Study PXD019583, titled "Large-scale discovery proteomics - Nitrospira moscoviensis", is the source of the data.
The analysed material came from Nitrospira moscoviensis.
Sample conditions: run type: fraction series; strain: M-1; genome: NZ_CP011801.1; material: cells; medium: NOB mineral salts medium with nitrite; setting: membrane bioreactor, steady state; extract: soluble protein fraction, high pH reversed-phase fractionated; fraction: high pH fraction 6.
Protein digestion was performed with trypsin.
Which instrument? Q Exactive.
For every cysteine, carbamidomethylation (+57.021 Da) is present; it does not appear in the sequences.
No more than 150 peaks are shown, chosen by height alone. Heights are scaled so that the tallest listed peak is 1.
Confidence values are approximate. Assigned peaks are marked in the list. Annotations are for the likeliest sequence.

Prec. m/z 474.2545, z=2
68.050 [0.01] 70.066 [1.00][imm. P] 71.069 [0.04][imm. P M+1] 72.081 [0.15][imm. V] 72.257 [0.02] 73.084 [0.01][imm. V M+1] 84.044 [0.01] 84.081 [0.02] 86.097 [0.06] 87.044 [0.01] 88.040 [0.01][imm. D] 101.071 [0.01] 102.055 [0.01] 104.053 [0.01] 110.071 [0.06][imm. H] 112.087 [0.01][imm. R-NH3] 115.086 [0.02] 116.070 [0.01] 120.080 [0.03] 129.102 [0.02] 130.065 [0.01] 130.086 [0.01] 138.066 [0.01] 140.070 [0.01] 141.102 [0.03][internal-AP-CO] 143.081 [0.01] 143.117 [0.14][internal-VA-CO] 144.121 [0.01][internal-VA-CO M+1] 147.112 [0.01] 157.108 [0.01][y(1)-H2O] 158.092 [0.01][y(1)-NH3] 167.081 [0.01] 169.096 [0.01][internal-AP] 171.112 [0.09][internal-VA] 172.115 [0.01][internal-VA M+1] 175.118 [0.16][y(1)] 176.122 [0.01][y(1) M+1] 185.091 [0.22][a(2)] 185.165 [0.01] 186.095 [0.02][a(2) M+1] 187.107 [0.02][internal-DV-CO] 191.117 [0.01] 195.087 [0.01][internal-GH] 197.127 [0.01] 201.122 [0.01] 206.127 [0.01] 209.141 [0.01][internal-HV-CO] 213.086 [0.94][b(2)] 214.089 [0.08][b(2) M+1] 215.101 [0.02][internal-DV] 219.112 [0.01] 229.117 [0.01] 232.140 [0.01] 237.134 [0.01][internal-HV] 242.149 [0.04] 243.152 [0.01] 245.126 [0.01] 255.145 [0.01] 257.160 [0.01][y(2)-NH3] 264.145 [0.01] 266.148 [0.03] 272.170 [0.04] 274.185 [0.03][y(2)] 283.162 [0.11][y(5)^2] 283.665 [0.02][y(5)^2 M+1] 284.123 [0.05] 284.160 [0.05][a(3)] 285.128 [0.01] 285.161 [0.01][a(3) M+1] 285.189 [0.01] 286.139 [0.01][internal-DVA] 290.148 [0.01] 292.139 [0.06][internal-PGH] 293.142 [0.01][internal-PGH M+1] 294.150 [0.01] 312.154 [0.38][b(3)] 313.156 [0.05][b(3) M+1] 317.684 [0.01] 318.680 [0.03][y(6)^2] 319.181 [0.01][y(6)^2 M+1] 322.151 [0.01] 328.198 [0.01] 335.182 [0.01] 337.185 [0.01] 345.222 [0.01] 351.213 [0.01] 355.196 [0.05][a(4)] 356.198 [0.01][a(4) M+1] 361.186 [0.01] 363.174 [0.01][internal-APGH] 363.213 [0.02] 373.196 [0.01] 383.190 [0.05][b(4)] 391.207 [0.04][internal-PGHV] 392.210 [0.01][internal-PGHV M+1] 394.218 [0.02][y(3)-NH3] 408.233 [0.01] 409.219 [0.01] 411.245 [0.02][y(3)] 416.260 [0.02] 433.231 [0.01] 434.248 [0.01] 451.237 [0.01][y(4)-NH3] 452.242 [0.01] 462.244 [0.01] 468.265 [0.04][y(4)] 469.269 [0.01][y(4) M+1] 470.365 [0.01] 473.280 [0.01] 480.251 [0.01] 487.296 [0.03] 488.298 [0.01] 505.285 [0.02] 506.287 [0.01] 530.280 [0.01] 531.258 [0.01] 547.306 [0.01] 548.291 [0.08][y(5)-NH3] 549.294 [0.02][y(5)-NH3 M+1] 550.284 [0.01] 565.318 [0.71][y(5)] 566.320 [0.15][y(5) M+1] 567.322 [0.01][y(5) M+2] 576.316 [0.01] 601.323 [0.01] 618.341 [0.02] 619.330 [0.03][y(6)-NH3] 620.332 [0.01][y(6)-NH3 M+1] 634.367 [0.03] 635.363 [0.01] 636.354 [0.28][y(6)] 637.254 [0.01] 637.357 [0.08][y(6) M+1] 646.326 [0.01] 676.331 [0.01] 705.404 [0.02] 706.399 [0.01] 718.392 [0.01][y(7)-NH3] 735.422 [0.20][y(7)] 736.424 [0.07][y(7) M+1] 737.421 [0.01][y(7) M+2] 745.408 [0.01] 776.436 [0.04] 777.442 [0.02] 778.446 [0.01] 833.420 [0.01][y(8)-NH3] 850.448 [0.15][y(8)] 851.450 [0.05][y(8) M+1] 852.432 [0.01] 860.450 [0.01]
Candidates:
1. PDVAPGHVR (0.99)
Modified residues: none | Chemical formula: C41H66N14O12 | Share of listed intensity explained: 86% | Bond coverage: 8 of 8 | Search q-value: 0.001 | Residues whose order the peaks leave open: none